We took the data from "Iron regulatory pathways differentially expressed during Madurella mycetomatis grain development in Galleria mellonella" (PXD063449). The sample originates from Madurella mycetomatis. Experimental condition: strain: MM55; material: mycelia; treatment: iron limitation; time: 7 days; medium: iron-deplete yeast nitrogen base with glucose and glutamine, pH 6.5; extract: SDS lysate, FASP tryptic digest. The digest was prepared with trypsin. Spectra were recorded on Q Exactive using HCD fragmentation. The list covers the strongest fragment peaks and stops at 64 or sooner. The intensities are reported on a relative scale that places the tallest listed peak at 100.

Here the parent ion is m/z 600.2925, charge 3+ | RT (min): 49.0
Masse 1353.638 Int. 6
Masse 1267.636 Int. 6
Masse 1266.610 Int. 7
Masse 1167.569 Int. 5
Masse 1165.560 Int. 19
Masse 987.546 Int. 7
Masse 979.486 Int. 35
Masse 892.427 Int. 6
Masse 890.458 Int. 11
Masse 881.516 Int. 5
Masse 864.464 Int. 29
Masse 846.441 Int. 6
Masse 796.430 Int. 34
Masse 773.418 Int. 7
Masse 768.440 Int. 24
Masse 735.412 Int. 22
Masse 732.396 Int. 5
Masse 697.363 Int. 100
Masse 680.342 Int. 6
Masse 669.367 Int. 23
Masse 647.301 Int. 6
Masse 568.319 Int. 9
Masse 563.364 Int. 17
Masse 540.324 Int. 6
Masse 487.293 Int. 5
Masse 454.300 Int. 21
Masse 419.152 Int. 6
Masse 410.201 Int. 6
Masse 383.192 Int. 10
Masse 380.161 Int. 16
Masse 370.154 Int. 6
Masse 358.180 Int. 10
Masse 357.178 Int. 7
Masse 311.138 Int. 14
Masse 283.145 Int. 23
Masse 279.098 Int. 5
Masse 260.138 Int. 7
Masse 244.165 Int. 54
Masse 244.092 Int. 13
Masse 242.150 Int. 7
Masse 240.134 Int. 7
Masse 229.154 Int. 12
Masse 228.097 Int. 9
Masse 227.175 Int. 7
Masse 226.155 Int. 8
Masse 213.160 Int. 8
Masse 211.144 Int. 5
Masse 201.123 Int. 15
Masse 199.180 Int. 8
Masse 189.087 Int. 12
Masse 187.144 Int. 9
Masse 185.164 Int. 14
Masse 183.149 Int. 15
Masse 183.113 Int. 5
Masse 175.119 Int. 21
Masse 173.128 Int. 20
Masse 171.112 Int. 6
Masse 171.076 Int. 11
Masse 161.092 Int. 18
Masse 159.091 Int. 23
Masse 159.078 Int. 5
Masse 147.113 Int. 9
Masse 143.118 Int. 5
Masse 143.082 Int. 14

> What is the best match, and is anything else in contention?
STGSLSTWDEGDFLKR
Confidence: near certain, 99%
Next best: none found

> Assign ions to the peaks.
159.09 = immonium W | 161.09 = a2 | 171.08 = b2-H2O | 175.12 = y1 | 189.09 = b2 | 228.10 = b3-H2O | 563.36 = y4 | 735.41 = y6 | 846.44 = y7-H2O | 864.46 = y7 | 979.49 = y8 | 1165.56 = y9 | 1266.61 = y10 | 1353.64 = y11

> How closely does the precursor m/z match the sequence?
The computed m/z is 600.2917; the error is therefore +1.3 ppm.

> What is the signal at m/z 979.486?
The peak at m/z 979.486 is y8: the last 8 residues (DEGDFLKR), charge 1+.

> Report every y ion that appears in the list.
y1, y4, y6, y7, y8, y9, y10 and y11.